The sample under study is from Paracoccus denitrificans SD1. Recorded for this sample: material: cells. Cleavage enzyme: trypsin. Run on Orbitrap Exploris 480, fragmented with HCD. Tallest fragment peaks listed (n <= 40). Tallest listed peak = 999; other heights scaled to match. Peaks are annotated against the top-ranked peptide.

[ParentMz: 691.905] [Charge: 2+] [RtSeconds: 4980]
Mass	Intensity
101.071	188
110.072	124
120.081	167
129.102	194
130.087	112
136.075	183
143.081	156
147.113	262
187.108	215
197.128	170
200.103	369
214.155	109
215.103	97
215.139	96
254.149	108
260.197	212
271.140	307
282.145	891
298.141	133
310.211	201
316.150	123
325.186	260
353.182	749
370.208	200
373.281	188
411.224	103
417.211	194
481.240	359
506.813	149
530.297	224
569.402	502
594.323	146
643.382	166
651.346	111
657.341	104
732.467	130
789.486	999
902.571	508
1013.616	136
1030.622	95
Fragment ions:
147.113 → y(1)
260.197 → y(2)
373.281 → y(3)
569.402 → y(5)
732.467 → y(6)
789.486 → y(7)
902.571 → y(8)
1030.622 → y(9)
282.145 → b(3)
353.182 → b(4)
481.240 → b(5)
594.323 → b(6)
651.346 → b(7)
129.102 → y(1)-H2O
130.087 → y(1)-NH3
254.149 → a(3)
325.186 → a(4)
143.081 → int(AA)
197.128 → int(PV)
200.103 → int(AQ)
271.140 → int(AAQ)
310.211 → int(PVI)
370.208 → int(VAAQ)
417.211 → int(GYPV)
101.071 → Imm-Q
136.075 → Imm-Y
Shortlist:
  (-17.03)-QVAAQIGYPVIIK [0.99]
PTMs: cyclisation to pyroglutamate on the N-terminus
Chemical formula: C66H107N15O17
Matched intensity: 80%
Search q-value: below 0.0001
Protein: Biotin carboxylase (Pden_1271, A1B1I2)
Precursor neutral mass: 1381.795 Da
Order taken from the database: Q1-A3, P9-V10